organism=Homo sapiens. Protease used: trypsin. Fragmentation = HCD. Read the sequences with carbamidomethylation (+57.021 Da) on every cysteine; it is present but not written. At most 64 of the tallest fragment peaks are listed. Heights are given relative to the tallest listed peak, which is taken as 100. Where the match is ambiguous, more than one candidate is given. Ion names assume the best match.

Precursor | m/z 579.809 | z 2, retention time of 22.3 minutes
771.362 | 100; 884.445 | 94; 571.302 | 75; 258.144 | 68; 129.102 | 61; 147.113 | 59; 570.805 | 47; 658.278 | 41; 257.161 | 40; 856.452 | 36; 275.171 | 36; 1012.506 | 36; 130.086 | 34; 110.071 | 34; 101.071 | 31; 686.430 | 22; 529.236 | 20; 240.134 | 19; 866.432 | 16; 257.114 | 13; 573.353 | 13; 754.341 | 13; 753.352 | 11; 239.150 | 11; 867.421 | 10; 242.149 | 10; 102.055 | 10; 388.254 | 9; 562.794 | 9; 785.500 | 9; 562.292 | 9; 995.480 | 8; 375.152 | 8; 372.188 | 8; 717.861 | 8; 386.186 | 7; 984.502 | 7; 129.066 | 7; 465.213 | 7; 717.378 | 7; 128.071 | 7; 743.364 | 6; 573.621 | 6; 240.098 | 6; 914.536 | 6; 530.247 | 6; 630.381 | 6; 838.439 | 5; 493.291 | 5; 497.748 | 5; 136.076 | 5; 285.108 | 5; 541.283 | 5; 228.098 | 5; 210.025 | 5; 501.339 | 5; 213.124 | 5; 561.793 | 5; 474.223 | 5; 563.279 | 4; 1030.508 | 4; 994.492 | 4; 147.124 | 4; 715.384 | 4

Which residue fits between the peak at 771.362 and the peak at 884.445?
Here the gap is 113.083, a match for leucine or isoleucine (L/I) with its residue mass of 113.084.

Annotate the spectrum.
147.113  y1
275.171  y2
388.254  y3
501.339  y4
630.381  y5
529.236  b4
658.278  b5
771.362  b6
386.186  b6^2+
884.445  b7
1012.506  b8
129.102  y1-18
130.086  y1-17
257.161  y2-18
258.144  y2-17
753.352  b6-18
754.341  b6-17
866.432  b7-18
867.421  b7-17
994.492  b8-18
995.480  b8-17
497.748  b8-18^2+
101.071  a1
743.364  a6
856.452  a7
570.805  precursor-18^2+
242.149  internal IQ
102.055  immonium E

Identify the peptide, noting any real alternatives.
1. QREDELIQK	confident, 99%
Probable second peptide in the scan: SSAEVIAQARK, charge 2, m/z 580.33; its peaks: b4 375.152, y6 686.430, y7 785.500, y8 914.536